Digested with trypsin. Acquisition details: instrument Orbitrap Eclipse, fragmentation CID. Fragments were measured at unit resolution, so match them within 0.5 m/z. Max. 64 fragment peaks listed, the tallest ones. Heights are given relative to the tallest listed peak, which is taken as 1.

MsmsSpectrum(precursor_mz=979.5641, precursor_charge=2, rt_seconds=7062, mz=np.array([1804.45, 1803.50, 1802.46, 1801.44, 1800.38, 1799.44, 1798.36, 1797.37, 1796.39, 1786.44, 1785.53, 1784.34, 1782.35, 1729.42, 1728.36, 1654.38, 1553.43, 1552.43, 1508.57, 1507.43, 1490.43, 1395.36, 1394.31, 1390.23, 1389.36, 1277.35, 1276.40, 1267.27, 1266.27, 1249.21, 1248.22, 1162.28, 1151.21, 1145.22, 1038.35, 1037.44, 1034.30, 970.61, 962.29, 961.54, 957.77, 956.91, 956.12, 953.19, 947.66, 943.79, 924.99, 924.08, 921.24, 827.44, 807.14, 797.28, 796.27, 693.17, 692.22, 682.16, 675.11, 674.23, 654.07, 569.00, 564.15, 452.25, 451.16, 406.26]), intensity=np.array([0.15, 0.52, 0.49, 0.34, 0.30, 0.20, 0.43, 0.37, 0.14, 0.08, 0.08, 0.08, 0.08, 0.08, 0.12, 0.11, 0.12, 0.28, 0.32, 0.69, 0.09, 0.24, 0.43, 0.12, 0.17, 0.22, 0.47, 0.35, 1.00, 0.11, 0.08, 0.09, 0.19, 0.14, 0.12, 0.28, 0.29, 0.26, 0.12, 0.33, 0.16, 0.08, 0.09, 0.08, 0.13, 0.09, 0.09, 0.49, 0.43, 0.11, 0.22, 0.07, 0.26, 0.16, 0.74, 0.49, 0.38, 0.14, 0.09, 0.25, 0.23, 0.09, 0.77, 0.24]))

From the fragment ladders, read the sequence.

A precursor at m/z 979.5641 with charge 2+ means a neutral mass of 1957.114 Da.

Series: y; read from: C-terminus; start: water plus a proton (19.018):
y1 451.16: +432.14 = K(+304.21)
y2 564.15: +112.99 = L/I
y3 692.22: +128.07 = Q
y4 807.14: +114.92 = D
y5 921.24: +114.10 = N
y6 1034.30: +113.06 = L/I
y7 1162.28: +127.98 = Q
y8 1276.40: +114.12 = N
y9 1389.36: +112.96 = L/I
y10 1552.43: +163.07 = Y
Beyond the last y ion, up to the whole peptide (MH+): 405.69 = T with the terminal +304.21

b series (read from the N-terminus; start 1.007, a proton):
b2 569.00: +567.99 = a gap (could be T + Y, after taking off the terminal +304.21, in either order)
b3 682.16: +113.16 = L/I
b4 796.27: +114.11 = N
b5 924.08: +127.81 = Q
b6 1037.44: +113.36 = L/I
b7 1151.21: +113.77 = N
b8 1266.27: +115.06 = D
b9 1394.31: +128.04 = Q
b10 1507.43: +113.12 = L/I
Remainder from the last b ion to MH+ minus water: 432.68 = K(+304.21)

The matched sequence, [TMTpro]-TYINQLNDQIK[TMTpro], has a theoretical mass of 1957.113 Da. Telling L from I takes more than these masses.

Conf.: confident, 99%
Annotated peaks: 451.16 is y1, 564.15 is y2, 692.22 is y3, 807.14 is y4, 921.24 is y5, 1034.30 is y6, 1162.28 is y7, 1276.40 is y8, 1389.36 is y9, 1552.43 is y10, 569.00 is b2, 682.16 is b3, 796.27 is b4, 924.08 is b5, 1037.44 is b6, 1151.21 is b7, 1266.27 is b8, 1394.31 is b9, 1507.43 is b10, 674.23 is y3-H2O, 1248.22 is b8-H2O, 1249.21 is b8-NH3, 1490.43 is b10-NH3, 654.07 is a3, 452.25 is y1 iso1, 693.17 is y3 iso1, 797.28 is b4 iso1, 924.99 is b5 iso1, 1038.35 is b6 iso1, 1267.27 is b8 iso1, 1277.35 is y8 iso1, 1390.23 is y9 iso1, 1395.36 is b9 iso1, 1508.57 is b10 iso1, 1553.43 is y10 iso1